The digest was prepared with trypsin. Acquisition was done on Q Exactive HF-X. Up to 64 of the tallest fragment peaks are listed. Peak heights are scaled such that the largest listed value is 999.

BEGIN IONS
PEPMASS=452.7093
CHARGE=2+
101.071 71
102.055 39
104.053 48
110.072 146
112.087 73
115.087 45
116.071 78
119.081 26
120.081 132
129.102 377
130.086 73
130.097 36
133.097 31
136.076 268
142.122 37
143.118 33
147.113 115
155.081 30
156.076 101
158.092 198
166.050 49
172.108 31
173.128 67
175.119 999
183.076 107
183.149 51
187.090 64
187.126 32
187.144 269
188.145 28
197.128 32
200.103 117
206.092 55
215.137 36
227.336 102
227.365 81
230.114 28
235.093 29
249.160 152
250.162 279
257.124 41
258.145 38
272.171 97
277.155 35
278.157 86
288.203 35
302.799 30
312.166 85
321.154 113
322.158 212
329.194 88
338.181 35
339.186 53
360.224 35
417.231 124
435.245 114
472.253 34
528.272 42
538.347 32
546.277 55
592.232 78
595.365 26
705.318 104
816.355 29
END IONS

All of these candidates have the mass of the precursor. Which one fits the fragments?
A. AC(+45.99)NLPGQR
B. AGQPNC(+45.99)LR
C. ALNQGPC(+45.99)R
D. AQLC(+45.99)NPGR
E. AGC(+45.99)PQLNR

D, namely AQLC(+45.99)NPGR. b and y ions that find a matching peak: 1 for A, 3 for B, 1 for C, 5 for D and 1 for E.

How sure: 0.95
Annotation: 175.119 y1, 329.194 y3, 592.232 y5, 705.318 y6, 200.103 b2, 158.092 y1-NH3, 312.166 y3-NH3, 816.355 y7-NH3, 183.076 b2-NH3, 172.108 a2, 101.071 Imm-Q, 112.087 Imm-R-NH3